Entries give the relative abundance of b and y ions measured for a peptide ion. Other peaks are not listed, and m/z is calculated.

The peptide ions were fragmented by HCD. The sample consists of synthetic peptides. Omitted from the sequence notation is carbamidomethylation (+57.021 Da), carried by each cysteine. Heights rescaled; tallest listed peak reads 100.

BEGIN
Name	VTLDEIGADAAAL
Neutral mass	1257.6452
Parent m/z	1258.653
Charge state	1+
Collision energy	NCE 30
1127.558 (7) = b12
1056.521 (12) = b11
985.484 (22) = b10
914.447 (35) = b9
799.420 (18) = b8
728.383 (18) = b7
701.383 (10) = y8
671.361 (49) = b6
588.299 (7) = y7
558.277 (100) = b5
429.234 (54) = b4
314.207 (6) = b3
203.139 (8) = y2
201.123 (27) = b2
END

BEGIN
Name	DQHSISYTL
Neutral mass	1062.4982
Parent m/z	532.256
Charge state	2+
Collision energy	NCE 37
831.363 (7) = b7
668.300 (41) = b6
581.268 (24) = b5
468.184 (92) = b4
381.152 (86) = b3
244.093 (6) = b2
233.150 (90) = y2
132.102 (100) = y1
END

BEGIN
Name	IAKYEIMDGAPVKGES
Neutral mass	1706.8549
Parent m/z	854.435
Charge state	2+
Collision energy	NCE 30
1395.646 (42) = y13
1288.661 (15) = b12
1232.583 (28) = y12
1103.540 (32) = y11
1092.539 (36) = b10
1021.502 (5) = b9
990.456 (50) = y10
964.481 (16) = b8
859.416 (28) = y9
849.454 (14) = b7
801.913 (24) = b15++
797.893 (23) = y15++
762.374 (47) = y14++
744.389 (48) = y8
737.392 (6) = b14++
718.413 (30) = b6
687.367 (7) = y7
616.330 (100) = y6
605.329 (37) = b5
519.277 (4) = y5
476.287 (44) = b4
420.209 (74) = y4
313.223 (17) = b3
185.128 (9) = b2
END

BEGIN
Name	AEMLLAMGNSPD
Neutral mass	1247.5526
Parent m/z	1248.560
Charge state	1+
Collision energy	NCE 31
1018.470 (13) = b10
817.395 (11) = b8
760.373 (13) = b7
691.272 (9) = y7
629.333 (82) = b6
620.234 (23) = y6
558.296 (53) = b5
445.212 (75) = b4
332.127 (100) = b3
318.130 (22) = y3
231.098 (63) = y2
201.087 (26) = b2
END

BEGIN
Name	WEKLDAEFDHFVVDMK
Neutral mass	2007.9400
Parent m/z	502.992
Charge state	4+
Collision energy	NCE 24
866.404 (3) = b14++
808.891 (4) = b13++
783.369 (23) = y13++
759.357 (23) = b12++
738.385 (11) = y6
726.827 (11) = y12++
709.822 (10) = b11++
669.313 (17) = y11++
636.288 (10) = b10++
633.795 (11) = y10++
608.294 (39) = y15+++
591.317 (18) = y5
577.939 (4) = b14+++
569.273 (29) = y9++
565.280 (7) = y14+++
557.308 (3) = b4
522.582 (8) = y13+++
492.249 (12) = y4
473.551 (4) = b11+++
438.226 (4) = y7++
424.528 (5) = b10+++
393.180 (3) = y3
372.190 (3) = b6++
279.158 (8) = b4++
278.153 (100) = y2
147.113 (13) = y1
END

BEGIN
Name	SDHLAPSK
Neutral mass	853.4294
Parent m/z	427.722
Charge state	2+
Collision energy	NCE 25
708.331 (7) = b7
652.378 (11) = y6
621.299 (3) = b6
524.246 (33) = b5
515.319 (27) = y5
453.209 (21) = b4
402.235 (35) = y4
384.206 (16) = y7++
340.125 (32) = b3
331.198 (31) = y3
326.692 (100) = y6++
311.153 (2) = b6++
234.145 (8) = y2
203.066 (6) = b2
147.113 (24) = y1
END

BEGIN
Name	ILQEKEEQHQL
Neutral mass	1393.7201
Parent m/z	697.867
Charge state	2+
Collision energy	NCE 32
1168.559 (59) = y9
1135.574 (55) = b9
1040.501 (88) = y8
998.515 (31) = b8
911.458 (57) = y7
870.457 (19) = b7
783.363 (41) = y6
741.414 (28) = b6
654.321 (17) = y5
641.325 (100) = y10++
632.320 (84) = b10++
584.783 (47) = y9++
568.291 (53) = b9++
484.277 (29) = b4
397.219 (55) = y3
355.234 (33) = b3
260.160 (41) = y2
227.175 (62) = b2
END

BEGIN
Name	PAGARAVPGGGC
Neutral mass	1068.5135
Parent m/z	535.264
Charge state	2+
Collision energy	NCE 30
972.468 (16) = y11
901.431 (19) = y10
891.480 (28) = b11
834.458 (19) = b10
777.437 (11) = b9
623.362 (90) = b7
524.294 (4) = b6
453.257 (3) = b5
447.166 (100) = y5
446.243 (5) = b11++
417.733 (3) = b10++
360.711 (4) = b8++
350.113 (3) = y4
312.185 (5) = b7++
293.091 (10) = y3
236.070 (23) = y2
226.119 (2) = b3
179.048 (40) = y1
169.097 (9) = b2
END

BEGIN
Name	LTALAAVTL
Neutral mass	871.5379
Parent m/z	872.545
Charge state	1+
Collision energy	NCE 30
640.403 (36) = b7
541.334 (100) = b6
470.297 (71) = b5
399.260 (42) = b4
286.176 (91) = b3
233.150 (33) = y2
215.139 (30) = b2
132.102 (18) = y1
END